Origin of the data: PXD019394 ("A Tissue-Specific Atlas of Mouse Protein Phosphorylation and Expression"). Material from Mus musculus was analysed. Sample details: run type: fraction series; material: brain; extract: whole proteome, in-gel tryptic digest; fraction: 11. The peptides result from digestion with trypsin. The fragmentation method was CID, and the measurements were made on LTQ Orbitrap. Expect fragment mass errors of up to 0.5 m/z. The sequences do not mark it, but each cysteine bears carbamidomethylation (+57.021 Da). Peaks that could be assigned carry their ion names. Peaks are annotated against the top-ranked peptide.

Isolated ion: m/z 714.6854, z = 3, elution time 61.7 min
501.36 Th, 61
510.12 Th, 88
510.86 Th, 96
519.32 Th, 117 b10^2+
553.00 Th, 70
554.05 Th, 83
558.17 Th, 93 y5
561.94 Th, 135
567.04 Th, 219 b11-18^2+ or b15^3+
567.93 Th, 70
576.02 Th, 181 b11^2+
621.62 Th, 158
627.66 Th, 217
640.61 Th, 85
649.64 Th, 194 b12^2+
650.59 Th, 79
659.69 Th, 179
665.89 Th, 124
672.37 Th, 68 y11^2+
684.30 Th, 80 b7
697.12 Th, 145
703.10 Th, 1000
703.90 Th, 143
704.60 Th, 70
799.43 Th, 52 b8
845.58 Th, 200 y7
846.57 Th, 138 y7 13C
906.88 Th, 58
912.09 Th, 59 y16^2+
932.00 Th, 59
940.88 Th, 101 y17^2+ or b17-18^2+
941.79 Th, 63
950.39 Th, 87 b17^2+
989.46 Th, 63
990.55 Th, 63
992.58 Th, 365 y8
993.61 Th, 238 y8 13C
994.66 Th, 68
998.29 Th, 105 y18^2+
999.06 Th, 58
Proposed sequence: FN[+0.9840]GGGHIN[+0.9840]HTIFWTNLSPK (very likely, 85%); alternatively anything else (long shot, 15%)
Modified residues: deamidation on N2 and deamidation on N8 | Molecular formula: C99H140N26O28 | Mass error: +0.6 ppm | Intensity explained: 42% | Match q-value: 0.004 | Protein: Superoxide dismutase [Mn], mitochondrial (Sod2, P09671) | Protein's organism: Mus musculus